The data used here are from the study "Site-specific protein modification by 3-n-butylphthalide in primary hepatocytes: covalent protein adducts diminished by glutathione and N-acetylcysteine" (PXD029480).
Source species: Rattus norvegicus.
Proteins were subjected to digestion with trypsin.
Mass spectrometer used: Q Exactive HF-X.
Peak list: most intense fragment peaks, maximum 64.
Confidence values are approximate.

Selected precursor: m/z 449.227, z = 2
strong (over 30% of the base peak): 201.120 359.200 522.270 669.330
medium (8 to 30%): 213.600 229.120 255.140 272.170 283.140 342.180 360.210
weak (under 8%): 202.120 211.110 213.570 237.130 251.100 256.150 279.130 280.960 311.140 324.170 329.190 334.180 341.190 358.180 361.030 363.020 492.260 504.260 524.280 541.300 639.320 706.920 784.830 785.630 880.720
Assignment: EVFYSPR [0.98]
Mods: none; Chemical formula: C42H60N10O12; Share of listed intensity explained: 80%; Bonds covered: 4 of 6; Protein: Ornithine transcarbamylase, mitochondrial (Otc, P00481); Position in protein: 314-320; Taxon: Rattus norvegicus; Cleavage: one end was not made by the enzyme; Order not fixed by the main ion series: E1-V2, P6-R7
Peak annotations:
* 272.170 = y2+
* 359.200 = y3+
* 522.270 = y4+
* 669.330 = y5+
* 229.120 = b2+
* 255.140 = y2-NH3+
* 341.190 = y3-H2O+
* 342.180 = y3-NH3+
* 504.260 = y4-H2O+
* 211.110 = b2-H2O+
* 358.180 = b3-H2O+
* 201.120 = a2+
* 251.100 = int(YS)